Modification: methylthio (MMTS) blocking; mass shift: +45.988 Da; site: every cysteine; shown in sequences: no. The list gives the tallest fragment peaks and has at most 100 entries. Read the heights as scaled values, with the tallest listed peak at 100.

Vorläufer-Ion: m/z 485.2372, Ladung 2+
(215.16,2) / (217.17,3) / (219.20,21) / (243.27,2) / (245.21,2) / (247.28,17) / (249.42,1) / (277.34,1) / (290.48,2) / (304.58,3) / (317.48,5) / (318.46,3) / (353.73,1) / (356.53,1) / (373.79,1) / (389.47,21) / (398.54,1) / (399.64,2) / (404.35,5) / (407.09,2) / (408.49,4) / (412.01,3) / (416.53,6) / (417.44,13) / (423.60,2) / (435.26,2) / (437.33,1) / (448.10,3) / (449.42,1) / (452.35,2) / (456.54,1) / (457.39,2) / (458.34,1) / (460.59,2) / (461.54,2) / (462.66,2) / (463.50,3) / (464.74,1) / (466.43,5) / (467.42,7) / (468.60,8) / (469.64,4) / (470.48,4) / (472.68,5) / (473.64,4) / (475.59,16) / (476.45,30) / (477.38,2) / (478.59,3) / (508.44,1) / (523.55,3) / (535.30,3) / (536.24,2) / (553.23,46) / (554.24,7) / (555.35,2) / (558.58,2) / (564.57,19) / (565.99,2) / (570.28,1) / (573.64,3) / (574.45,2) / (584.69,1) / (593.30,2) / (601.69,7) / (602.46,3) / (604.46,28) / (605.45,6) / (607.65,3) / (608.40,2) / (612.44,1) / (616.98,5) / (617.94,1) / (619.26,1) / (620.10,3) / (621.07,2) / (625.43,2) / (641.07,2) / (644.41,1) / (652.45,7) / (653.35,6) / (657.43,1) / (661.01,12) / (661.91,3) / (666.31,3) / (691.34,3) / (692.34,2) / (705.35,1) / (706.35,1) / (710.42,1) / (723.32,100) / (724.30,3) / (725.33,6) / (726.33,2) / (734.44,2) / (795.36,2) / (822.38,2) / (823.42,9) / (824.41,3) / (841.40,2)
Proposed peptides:
#1 FVGICTQR (prob. 0.99)
Modifications: only the fixed ones
Formula: C41H68N12O11S2
Theoretical neutral mass: 968.4572 Da
Error: +2.7 ppm
Share of listed intensity explained: 43%
Bond coverage: 3 of 7
From protein: Large ribosomal subunit protein bL19m (BEMITA_LOCUS3611, A0A9P0A4S7)
Organism: Bemisia tabaci
Neutral mass: 968.460 Da
Peaks accounted for: a2 (219.20) | b2 (247.28) | y3 (404.35) | b4 (417.44) | prec-H2O 2+ (476.45) | y4-H2O (535.30) | y4 (553.23) | y4 isotope (554.24) | y6 (723.32) | y6 isotope (724.30)

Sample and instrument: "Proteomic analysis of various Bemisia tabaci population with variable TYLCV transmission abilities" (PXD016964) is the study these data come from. The specimen is from Bemisia tabaci. The sample: material: whole adult insects; medium: cotton seedlings. Cleavage enzyme: trypsin. Analysis was carried out on LTQ Orbitrap Velos. Low-resolution MS/MS; allow 0.5 m/z on fragment masses.